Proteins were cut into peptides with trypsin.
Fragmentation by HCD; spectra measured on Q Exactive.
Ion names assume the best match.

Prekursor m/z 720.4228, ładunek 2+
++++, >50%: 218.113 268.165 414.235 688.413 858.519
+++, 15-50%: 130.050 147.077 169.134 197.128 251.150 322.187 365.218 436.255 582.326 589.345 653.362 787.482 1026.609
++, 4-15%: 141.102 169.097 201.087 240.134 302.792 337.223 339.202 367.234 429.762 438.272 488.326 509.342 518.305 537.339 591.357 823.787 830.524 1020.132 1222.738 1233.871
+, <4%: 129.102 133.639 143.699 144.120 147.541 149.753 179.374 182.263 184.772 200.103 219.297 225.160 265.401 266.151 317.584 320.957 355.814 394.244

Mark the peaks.
147.077  y1 +Q
218.113  y2 +A
414.235  y4 +PV
582.326  y6 +PA
653.362  y7 +A
251.150  b2 +LH
322.187  b3 +A
518.305  b5 +PV
589.345  b6 +A
688.413  b7 +V
787.482  b8 +V
394.244  b8++
858.519  b9 +A
429.762  b9++
1026.609  b11 +PA
1222.738  b13 +PV
130.050  y1-NH3
200.103  y2-H2O
201.087  y2-NH3
830.524  a9
141.102  int(AP-CO)
169.097  int(AP)
169.134  int(PV-CO)
197.128  int(PV)
240.134  int(APA)
266.151  int(PAP)
268.165  int(APV)
339.202  int(APVA)
365.218  int(PAPV)
367.234  int(PVAV)
436.255  int(PAPVA)
537.339  int(PVAVVA)

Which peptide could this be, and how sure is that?
LHAPVAVVAPAPVAQ (confidence 99%)

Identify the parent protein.
Light-harvesting protein (THSYN_31005, A0A2K8UIK7), residues 66 to 80.

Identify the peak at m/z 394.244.
That's b8++ at m/z 394.244, in other words the first 8 residues (LHAPVAVV), charge 2+.